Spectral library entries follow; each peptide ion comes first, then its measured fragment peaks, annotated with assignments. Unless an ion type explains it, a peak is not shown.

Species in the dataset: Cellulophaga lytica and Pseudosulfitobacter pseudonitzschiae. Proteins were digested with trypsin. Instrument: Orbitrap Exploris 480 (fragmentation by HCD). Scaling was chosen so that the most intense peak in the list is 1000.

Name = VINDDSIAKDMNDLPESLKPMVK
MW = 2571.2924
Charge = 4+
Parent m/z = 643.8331
# mz, Relative intensity, assignment
185.1649, 1000, a2
514.7945, 943, y9^2
1028.5815, 922, y9
213.1598, 293, b2
474.2749, 275, y4
787.3917, 228, y21^3
802.4866, 191, y7
931.5303, 154, y8
129.1021, 153, y1-H2O
230.0770, 153, int. ND
147.1129, 114, y1
571.3354, 105, y10^2
602.3685, 97, y5
227.1022, 91, int. PE
555.3129, 84, int. PESLK
432.1348, 76, int. NDDS
505.7905, 62, y9-H2O^2
749.3746, 60, y20^3
715.4592, 57, y6
199.1070, 55, int. PE-CO
130.0865, 55, y1-NH3
1008.5327, 53, y18^2
345.1067, 52, int. NDD
1066.0476, 50, y19^2
825.0868, 50, y22^3
1010.5652, 49, y9-H2O
314.1359, 48, int. PES
872.9541, 45, y15^2
228.1357, 43, int. IN
808.9043, 42, y14^2
965.5125, 39, y17^2+i
401.7456, 37, y7^2
1141.6660, 36, y10
427.2196, 36, int. LPES
246.1811, 35, y2
202.0823, 35, int. ND-CO
476.1450, 31, int. DMND
716.3260, 30, b13^2
711.0283, 30, y19^3
965.0126, 28, y17^2
343.1622, 28, int. IND
327.2025, 26, b3
685.8706, 25, y12^2
328.1699, 25, int. PMV
442.2297, 25, b4
Probability: 99%

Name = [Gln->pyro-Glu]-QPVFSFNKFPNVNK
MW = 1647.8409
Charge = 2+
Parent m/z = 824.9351
# mz, Relative intensity, assignment
120.0808, 1000, immonium F
571.3209, 810, y5
261.1558, 477, y2
129.1022, 438, y1-H2O
1078.5334, 431, b9
718.3875, 291, y6
280.1650, 289, a3
960.5243, 247, y8
816.4208, 239, prec-NH3^2
1194.6307, 234, y10
147.1129, 217, y1
455.2278, 210, b4
427.2360, 208, a4
524.2482, 207, b5-H2O
1108.5985, 191, y9+i
542.2653, 191, b5
1107.6049, 165, y9
1290.6305, 165, b11+i
1061.5190, 151, b9-NH3
554.2957, 148, y9^2
360.2239, 136, y3
1060.5349, 131, b9-H2O
311.1716, 129, int. PNV
1289.6284, 128, b11
846.4791, 111, y7
209.0925, 104, b2
815.9241, 96, prec-H2O^2
Probability: 90%